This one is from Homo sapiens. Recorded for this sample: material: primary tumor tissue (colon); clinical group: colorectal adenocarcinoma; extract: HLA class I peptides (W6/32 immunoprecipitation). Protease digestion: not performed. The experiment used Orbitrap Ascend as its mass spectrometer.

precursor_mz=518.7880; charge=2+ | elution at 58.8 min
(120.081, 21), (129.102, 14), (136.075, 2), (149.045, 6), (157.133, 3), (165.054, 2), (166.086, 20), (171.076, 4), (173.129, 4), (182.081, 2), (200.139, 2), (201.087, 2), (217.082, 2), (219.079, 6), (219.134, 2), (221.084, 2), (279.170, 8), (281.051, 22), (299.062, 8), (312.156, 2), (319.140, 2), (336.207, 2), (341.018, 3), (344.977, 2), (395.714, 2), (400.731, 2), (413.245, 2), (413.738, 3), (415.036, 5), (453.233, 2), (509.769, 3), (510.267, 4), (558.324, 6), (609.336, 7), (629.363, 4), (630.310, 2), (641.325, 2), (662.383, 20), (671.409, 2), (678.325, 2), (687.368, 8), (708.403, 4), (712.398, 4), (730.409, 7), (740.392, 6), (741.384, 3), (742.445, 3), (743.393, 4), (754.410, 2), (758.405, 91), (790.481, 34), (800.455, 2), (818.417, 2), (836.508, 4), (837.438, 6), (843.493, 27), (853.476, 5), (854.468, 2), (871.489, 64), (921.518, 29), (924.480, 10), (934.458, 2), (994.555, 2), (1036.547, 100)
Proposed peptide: KKSDVEAIF
How sure: high
Also possible: none found
Molecular formula: C47H77N11O15 | Theoretical neutral mass: 1035.5601 Da | Explained intensity: 43% | Bond coverage: 4 of 8 | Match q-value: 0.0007 | Neutral mass: 1035.561 Da
Annotation: [(758.405, "b7"), (871.489, "b8"), (843.493, "a8"), (120.081, "F immonium"), (166.086, "y1"), (279.170, "y2"), (687.368, "b6"), (730.409, "a7"), (740.392, "b7-18"), (558.324, "b5"), (853.476, "b8-18"), (741.384, "b7-17"), (854.468, "b8-17")]